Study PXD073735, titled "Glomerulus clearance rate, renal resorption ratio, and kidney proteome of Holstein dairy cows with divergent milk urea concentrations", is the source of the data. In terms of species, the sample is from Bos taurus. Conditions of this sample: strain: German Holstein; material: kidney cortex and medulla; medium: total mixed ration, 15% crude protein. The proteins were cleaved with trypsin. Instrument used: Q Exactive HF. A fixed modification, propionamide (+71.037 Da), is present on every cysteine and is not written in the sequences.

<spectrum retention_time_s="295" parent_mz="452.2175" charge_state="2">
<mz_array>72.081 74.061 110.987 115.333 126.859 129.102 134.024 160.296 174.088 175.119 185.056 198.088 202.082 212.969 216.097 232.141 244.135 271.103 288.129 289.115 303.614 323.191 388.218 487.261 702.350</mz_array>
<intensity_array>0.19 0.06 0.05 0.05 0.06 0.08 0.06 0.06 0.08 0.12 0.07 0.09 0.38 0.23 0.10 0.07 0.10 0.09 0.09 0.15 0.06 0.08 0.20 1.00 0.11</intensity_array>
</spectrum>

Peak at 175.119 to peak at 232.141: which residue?
Subtraction gives 57.022, which matches the residue mass of glycine (G) (57.021).

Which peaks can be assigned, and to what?
- 174.09: a2
- 175.12: y1
- 185.06: b2-17
- 198.09: int. SQ-18
- 202.08: b2
- 216.10: int. SQ
- 232.14: y2
- 244.14: y5^2
- 271.10: b3-18
- 289.12: b3
- 487.26: y5
- 702.35: y7

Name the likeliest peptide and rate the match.
SNSQPSAGR
Estimated confidence: 99%

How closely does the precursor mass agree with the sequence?
With a calculated m/z of 452.2176, the error comes to -0.2 ppm.